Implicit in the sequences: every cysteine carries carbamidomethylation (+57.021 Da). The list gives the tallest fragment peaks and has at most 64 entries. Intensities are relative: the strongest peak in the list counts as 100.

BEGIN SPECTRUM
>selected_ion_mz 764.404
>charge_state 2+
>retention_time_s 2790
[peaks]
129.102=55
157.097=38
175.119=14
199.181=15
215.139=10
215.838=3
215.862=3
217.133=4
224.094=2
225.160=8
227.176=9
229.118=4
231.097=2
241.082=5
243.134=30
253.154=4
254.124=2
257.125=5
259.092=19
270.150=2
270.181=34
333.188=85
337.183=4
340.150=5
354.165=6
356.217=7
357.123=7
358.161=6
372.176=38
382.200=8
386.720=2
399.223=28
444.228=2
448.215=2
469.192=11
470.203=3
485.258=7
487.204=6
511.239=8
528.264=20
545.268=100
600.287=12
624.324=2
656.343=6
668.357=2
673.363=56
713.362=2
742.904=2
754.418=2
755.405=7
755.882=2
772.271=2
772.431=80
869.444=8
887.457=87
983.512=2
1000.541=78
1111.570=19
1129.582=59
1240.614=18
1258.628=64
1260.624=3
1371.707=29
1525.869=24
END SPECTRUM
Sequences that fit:
1) (+43.01)-IIEELDVKPDGTR [probable, 85%]
Molecular formula: C65H110N18O24 | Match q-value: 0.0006 | Source protein: Collagen alpha-3(VI) chain (Col6a3, E9PWQ3) | Location: 861-873 | Taxon: Mus musculus | Measured neutral mass: 1526.793 Da | Stretches of unproven order: G11-T12
Ion assignments: a1 (129.102), b1 (157.097), y1 (175.119), int. IE-CO (215.139), int. LD (229.118), int. EE-CO (231.097), int. EE-H2O (241.082), int. IE (243.134), int. EE (259.092), b2 (270.181), y3 (333.188), y6(2+) (337.183), int. ELD-H2O (340.150), int. IEE-H2O (354.165), int. ELD (358.161), int. IEE (372.176), y7(2+) (386.720), b3 (399.223), y8(2+) (444.228), y4 (448.215), int. IEEL (485.258), int. EELD (487.204), b4 (528.264), y5 (545.268), y6-NH3 (656.343), y6 (673.363), y7-H2O (754.418), precursor-H2O(2+) (755.405), y7 (772.431), y8-H2O (869.444), y8 (887.457), y9-NH3 (983.512), y9 (1000.541), y10-H2O (1111.570), y10 (1129.582), y11-H2O (1240.614), y11 (1258.628), y12 (1371.707)

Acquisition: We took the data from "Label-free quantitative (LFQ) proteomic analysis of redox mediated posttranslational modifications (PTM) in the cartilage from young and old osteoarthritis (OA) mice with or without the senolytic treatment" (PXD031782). Organism: Mus musculus. Conditions of this sample: strain: C57BL/6; material: knee joint cartilage; health: osteoarthritis (anterior cruciate ligament transection). Peptides were produced with trypsin as the protease. Acquired on Q Exactive HF.